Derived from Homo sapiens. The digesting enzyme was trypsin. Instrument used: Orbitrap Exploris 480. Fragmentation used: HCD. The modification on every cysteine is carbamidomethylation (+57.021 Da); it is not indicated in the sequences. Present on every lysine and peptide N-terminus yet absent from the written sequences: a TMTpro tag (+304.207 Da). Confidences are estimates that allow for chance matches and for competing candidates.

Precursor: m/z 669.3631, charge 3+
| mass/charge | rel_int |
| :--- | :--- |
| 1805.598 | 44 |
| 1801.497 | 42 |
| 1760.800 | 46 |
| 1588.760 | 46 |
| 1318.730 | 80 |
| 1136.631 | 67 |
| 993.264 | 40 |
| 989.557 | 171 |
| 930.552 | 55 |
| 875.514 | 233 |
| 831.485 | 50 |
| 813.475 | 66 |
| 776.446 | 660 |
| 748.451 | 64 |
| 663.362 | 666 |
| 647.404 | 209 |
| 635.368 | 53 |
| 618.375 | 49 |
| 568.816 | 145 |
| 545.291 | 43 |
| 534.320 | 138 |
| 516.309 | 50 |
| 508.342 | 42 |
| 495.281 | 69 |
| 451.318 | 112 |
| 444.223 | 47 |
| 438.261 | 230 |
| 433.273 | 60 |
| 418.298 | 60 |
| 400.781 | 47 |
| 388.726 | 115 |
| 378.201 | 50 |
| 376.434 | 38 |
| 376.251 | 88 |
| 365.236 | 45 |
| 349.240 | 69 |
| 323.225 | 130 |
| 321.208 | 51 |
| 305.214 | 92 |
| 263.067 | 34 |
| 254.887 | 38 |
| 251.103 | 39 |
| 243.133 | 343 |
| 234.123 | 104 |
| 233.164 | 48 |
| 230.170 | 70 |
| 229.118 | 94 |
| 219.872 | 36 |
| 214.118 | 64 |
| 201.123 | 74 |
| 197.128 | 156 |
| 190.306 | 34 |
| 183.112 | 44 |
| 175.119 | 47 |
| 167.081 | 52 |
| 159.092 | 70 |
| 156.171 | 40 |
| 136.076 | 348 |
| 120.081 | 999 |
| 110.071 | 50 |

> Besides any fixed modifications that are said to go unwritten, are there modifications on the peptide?
Nope.

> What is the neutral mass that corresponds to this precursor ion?
2005.067 Da, calculated as (m/z − 1.00728) × 3.

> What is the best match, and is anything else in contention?
#1 AGTELVNFLSYFVEL (0.99)

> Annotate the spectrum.
120.081 = F immonium, 663.362 = b(4), 776.446 = b(5), 136.076 = Y immonium, 243.133 = y(2)-H2O, 875.514 = b(6), 989.557 = b(7), 534.320 = b(3), 229.118 = VE internal, 305.214 = tag ion, 376.251 = b(1), 1318.730 = b(10)-H2O, 201.123 = LS internal, 1136.631 = b(8), 748.451 = a(5), 214.118 = VN internal, 433.273 = b(2), 635.368 = a(4), 516.309 = b(3)-H2O, 183.112 = LS-H2O internal, 251.103 = SY internal

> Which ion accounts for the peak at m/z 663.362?
Assignment for m/z 663.362: b(4), i.e. the first 4 residues (AGTE), charge 1+.

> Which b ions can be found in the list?
b1, b2, b3, b4, b5, b6, b7 and b8.

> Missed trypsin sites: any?
None present.